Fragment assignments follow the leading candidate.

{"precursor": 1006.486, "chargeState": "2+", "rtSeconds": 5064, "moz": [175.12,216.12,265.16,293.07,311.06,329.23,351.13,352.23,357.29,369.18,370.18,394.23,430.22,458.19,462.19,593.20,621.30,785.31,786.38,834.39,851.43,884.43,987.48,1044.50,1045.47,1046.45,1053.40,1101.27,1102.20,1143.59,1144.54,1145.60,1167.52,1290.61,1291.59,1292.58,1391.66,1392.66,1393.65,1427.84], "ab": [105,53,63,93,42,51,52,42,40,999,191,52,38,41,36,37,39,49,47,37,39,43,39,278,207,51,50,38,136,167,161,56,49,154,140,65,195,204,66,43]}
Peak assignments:
- 175.12: y1
- 369.18: y3
- 785.31: y7
- 884.43: y8
- 987.48: y9
- 1044.50: y10
- 1143.59: y11
- 1290.61: y12
- 1391.66: y13
- 293.07: b2
- 394.23: b3
- 621.30: b5
- 351.13: y3-H2O
- 851.43: b7-H2O
- 265.16: a2
- 593.20: a5
- 370.18: y3 M+1
- 1045.47: y10 M+1
- 1291.59: y12 M+1
- 1392.66: y13 M+1
Peptide call: YETNLTFVGCVGMLDPPR
How sure: confident
Close rivals: n/a
Chemical formula: C89H138N22O27S2 | Calculated monoisotopic mass: 2010.9543 Da | Matched intensity: 73% | Cleavages seen: 11 of 17 | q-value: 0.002

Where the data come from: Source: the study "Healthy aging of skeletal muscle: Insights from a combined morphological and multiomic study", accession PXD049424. Sample species: Homo sapiens. The sample: material: skeletal muscle biopsy; clinical group: healthy (no neuromuscular disorder); extract: whole tissue protein lysate, tryptic digest. Proteins were subjected to digestion with trypsin. For these measurements the instrument was Orbitrap Fusion Lumos and fragmentation was done by HCD. Fragment m/z values are accurate only to about 0.5.